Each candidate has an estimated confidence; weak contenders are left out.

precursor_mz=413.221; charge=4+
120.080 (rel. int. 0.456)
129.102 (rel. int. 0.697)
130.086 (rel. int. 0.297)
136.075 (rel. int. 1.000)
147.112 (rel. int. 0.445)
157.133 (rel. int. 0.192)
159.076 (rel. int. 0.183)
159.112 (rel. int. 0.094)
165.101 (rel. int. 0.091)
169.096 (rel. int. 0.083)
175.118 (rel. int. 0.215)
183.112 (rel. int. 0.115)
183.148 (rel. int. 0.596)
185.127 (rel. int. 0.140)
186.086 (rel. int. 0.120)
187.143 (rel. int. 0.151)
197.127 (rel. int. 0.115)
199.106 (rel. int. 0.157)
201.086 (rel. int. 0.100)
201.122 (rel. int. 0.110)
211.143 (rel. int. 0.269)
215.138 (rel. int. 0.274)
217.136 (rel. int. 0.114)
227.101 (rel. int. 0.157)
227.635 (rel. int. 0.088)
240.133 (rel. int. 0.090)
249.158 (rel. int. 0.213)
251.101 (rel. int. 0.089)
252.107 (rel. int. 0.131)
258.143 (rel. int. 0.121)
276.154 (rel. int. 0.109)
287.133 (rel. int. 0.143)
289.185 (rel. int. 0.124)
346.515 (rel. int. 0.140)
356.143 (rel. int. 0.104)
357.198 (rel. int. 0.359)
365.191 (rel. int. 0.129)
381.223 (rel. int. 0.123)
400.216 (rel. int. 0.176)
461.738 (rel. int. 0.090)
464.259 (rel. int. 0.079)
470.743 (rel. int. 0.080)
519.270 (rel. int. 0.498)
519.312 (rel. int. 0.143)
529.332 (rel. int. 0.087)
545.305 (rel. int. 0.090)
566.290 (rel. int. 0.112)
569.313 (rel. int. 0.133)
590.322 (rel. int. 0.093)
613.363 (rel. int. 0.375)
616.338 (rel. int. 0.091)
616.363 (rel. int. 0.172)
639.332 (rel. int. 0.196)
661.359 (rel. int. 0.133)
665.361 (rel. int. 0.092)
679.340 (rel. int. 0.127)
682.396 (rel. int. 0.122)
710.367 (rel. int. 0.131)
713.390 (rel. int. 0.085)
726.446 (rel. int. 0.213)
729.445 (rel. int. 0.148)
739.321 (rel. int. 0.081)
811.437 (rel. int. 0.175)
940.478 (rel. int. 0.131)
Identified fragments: 147.112 is y1 | 276.154 is y2 | 569.313 is y4 | 682.396 is y5 | 811.437 is y6 | 940.478 is y7 | 470.743 is y7^2+ | 519.270 is y8^2+ | 346.515 is y8^3+ | 215.138 is b2 | 400.216 is b4 | 129.102 is y1-H2O | 130.086 is y1-NH3 | 258.143 is y2-H2O | 461.738 is y7-H2O^2+ | 197.127 is b2-H2O | 679.340 is b12-NH3^2+ | 187.143 is a2 | 287.133 is int TGQ | 356.143 is int PEE
Peptide call: LTGQVNPEELHREK - 99%
Modifications: none
Chemical formula: C70H116N22O24
Calculated monoisotopic mass: 1648.8533 Da
Cleavages seen: 9 of 13
From protein: Biliverdin reductase A (blvra, A0A671UCA6)
Residues whose order the peaks leave open: L1-T2, G3-Q4, V5-N6, H11-R12

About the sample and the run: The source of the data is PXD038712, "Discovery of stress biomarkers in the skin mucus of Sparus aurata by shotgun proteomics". Species sampled: Sparus aurata. Sample conditions: material: skin mucus; treatment: hypoxia. Proteolysis: trypsin. Spectra were acquired on Q Exactive.